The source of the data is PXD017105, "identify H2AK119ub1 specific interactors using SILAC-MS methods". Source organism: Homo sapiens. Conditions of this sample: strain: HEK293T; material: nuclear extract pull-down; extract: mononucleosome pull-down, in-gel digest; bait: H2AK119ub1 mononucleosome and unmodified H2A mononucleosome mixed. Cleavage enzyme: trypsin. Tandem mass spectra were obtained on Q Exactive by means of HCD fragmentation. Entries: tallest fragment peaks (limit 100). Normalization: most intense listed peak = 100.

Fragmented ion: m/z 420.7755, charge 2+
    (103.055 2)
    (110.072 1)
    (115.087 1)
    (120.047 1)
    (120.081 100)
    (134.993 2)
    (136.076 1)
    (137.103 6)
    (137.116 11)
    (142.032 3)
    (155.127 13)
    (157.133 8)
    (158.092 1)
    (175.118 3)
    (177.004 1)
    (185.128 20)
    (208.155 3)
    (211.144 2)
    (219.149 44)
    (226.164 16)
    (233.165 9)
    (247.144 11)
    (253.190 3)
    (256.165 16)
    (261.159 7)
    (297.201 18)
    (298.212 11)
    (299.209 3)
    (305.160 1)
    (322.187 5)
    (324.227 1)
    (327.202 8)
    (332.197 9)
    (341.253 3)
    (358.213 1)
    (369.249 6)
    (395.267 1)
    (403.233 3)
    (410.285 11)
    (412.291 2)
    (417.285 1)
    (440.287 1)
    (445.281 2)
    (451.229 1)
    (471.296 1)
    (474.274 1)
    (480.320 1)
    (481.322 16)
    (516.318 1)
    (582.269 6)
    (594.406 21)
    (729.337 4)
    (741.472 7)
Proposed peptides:
1. VFLALAAK(+8.01) - 99%
Elemental formula: C35[13C]6H69N7[15N]2O9; Mass error: +0.5 ppm; Intensity explained: 85%; Bonds covered: 7 of 7; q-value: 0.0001; Source protein: DNA-dependent protein kinase catalytic subunit (PRKDC, P78527)
Peak identities: imm(F) (120.081), a2 (219.149), y6 (594.406), internal LA (185.128), y3 (297.201), y2 (226.164), internal ALA (256.165), y5 (481.322), y1 (155.127), b2 (247.144), internal LAL (298.212), y1-H2O (137.116), y4 (410.285), internal FL-CO (233.165), internal FLA (332.197), internal ALAA (327.202), internal LA-CO (157.133), y7 (741.472), internal FL (261.159), internal LALA (369.249), y2-H2O (208.155), internal FLAL (445.281)